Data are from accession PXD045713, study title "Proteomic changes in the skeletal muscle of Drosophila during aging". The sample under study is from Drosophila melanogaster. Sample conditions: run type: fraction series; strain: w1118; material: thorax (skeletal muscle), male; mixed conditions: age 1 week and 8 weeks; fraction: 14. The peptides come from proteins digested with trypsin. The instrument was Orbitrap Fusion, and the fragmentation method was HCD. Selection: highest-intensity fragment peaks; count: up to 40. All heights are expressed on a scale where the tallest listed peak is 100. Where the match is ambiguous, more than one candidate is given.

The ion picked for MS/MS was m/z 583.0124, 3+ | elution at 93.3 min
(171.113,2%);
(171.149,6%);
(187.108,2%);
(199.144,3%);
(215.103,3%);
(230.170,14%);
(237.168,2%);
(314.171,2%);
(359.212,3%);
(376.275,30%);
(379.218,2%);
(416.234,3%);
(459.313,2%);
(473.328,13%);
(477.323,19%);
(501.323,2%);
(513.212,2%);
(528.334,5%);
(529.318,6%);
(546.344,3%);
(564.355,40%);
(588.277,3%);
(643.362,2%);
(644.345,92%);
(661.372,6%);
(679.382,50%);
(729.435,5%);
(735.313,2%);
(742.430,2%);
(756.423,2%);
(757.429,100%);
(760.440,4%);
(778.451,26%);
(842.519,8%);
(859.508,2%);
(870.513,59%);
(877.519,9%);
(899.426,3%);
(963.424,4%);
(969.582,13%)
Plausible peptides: {"(+229.16)-EGIDLIVVDSTK(+229.16)": "99%"}
Modified residues: a TMT 6/10/11-plex tag on the N-terminus and a TMT 6/10/11-plex tag on K12; Chemical formula: C72[13C]8H137N15[15N]2O25; Theoretical neutral mass: 1746.0181 Da; Precursor error: -1.5 ppm; Explained intensity: 93%; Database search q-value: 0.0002; Measured neutral mass: 1746.015 Da; Order not shown by the fragments: none
What each peak is:
mz,ion
171.113,int GI
171.149,int VV-CO
187.108,int VD-CO
199.144,int VV
215.103,int VD
230.170,tag ion
314.171,int VVD
359.212,b1
376.275,y1
416.234,b2
459.313,y2-H2O
477.323,y2
501.323,a3
529.318,b3
546.344,y3-H2O
564.355,y3
644.345,b4
661.372,y4-H2O
679.382,y4
729.435,a5
757.429,b5
760.440,y5-H2O
778.451,y5
842.519,a6
859.508,y6-H2O
870.513,b6
877.519,y6
969.582,b7